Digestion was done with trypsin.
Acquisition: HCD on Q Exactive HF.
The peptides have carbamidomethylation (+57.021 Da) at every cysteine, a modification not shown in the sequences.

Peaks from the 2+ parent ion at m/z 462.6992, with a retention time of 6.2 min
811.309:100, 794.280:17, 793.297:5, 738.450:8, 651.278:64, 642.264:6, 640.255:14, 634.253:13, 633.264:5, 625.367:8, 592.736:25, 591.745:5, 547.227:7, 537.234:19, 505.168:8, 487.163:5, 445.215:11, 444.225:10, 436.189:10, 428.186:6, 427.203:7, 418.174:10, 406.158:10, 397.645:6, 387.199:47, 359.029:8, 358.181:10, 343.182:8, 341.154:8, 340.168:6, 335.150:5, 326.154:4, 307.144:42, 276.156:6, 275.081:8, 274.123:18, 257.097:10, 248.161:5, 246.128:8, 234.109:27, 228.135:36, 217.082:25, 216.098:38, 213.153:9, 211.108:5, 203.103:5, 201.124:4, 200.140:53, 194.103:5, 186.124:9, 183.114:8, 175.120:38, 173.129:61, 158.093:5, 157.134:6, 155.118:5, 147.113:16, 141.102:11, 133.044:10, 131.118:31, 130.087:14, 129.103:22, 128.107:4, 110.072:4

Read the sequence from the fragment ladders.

From precursor m/z 462.6992 and charge 2+, the neutral mass comes to 923.384 Da.

Series: y; read from: C-terminus; start: water plus a proton (19.018):
y1 147.113: +128.095 = K
y2 307.144: +160.031 = C(+57.02)
y3 436.189: +129.045 = E
y4 537.234: +101.045 = T
y5 651.278: +114.044 = N
y6 811.309: +160.031 = C(+57.02)
Between the last y ion and the whole peptide (MH+): 113.08 = L/I

Peptide matched to the spectrum: ICNTECK, computed mass 923.384 Da. Telling L from I takes more than these masses.

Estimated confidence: confident
Peaks accounted for: y1-H2O at 129.103, y1-NH3 at 130.087, Imm-C(cam) at 133.044, y1 at 147.113, a2 at 246.128, b2 at 274.123, y2 at 307.144, y6-NH3(2+) at 397.645, y6(2+) at 406.158, y3-H2O at 418.174, y3 at 436.189, int(CNTE) at 505.168, y4 at 537.234, y5-H2O at 633.264, y5-NH3 at 634.253, y5 at 651.278, y6-H2O at 793.297, y6-NH3 at 794.280, y6 at 811.309